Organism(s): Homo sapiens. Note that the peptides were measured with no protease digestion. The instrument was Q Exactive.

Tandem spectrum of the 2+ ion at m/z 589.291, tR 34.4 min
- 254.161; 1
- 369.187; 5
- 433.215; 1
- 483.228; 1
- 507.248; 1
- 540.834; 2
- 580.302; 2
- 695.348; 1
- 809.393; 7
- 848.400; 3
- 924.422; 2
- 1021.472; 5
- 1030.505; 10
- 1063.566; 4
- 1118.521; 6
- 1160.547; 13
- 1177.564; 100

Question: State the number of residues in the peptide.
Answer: Residue count: 9.

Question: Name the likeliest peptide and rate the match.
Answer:
1. RPDNPREFF (99%)

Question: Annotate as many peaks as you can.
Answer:
809.393 y6
369.187 b3
1021.472 y8
848.400 b7-NH3
924.422 y7
695.348 y5
254.161 b2
483.228 b4
433.215 b7++

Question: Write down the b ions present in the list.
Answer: b2, b3, b4 and b7.

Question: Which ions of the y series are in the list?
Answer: y5, y6, y7 and y8.